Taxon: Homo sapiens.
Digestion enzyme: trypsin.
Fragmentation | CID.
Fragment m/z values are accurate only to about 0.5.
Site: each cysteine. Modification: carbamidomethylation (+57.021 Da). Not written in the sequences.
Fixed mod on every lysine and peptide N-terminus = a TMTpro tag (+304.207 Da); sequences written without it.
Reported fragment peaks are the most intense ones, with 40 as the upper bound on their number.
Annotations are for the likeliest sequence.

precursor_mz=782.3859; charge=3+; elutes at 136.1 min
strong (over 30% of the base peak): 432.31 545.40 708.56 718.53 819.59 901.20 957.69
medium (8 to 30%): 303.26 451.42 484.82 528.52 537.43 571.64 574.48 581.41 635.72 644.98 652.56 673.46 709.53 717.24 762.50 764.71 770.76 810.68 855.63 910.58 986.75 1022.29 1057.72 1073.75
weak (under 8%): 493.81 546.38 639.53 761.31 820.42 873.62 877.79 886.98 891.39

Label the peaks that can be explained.
303.26: y2 +QR, 432.31: y3 +E, 545.40: y4 +I, 708.56: y5 +Y, 910.58: y7 +MA, 1057.72: y8 +F, 574.48: b3 +GPD, 873.62: b6 +PDS, 986.75: b7 +L, 493.81: b7 2+, 1073.75: b8 +S, 537.43: b8 2+, 644.98: b10 2+ +SQ, 718.53: b11 2+ +F, 819.59: b13 2+ +MA, 901.20: b14 2+ +Y, 957.69: b15 2+ +I, 1022.29: b16 2+ +E, 762.50: y6-NH3, 877.79: y15-H2O 2+, 855.63: b6-H2O, 810.68: b13-H2O 2+, 709.53: y5 iso1

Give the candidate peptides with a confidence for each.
{"GPDPDSLSSQFMAYIEQR": "99%"}

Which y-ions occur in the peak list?
y2, y3, y4, y5, y7 and y8.